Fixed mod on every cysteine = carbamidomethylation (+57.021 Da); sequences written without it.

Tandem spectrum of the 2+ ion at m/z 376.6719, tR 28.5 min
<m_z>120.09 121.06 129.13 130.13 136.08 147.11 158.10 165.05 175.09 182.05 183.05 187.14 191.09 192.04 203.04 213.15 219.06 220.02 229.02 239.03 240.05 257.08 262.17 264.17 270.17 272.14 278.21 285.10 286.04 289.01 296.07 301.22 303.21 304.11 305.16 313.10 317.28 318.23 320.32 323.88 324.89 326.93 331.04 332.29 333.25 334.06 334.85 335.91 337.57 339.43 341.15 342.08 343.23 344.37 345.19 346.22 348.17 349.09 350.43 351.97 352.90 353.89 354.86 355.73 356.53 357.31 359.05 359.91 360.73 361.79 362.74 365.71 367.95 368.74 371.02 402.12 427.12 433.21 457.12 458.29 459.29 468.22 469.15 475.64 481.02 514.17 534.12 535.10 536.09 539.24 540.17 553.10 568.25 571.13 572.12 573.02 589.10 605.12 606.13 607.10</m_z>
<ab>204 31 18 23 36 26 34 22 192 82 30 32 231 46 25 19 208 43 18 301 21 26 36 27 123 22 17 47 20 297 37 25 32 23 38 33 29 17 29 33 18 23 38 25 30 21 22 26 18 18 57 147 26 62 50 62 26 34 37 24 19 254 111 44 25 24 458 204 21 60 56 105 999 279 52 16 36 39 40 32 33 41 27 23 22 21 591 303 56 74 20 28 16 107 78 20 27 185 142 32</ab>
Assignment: FATHGGY, probability 0.98
Monoisotopic mass: 751.3289 Da; Cleavages seen: 5 of 6; From protein: Bifunctional aldehyde-alcohol dehydrogenase AdhE (adhE, P0A9Q8); Protein positions: 266-272
Assignments:
136.08  immonium Y
182.05  y1
191.09  a2
219.06  b2
239.03  y2
296.07  y3
367.95  precursor-H2O²⁺
457.12  b4
514.17  b5
534.12  y5
571.13  b6
605.12  y6

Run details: This sample is of Escherichia coli origin. Conditions of this sample: method: C18 nanoLC, Orbitrap Fusion Lumos, positive mode, DDA CID. enzyme=trypsin. Method used for fragmentation: CID. Fragment tolerance: 0.5 m/z.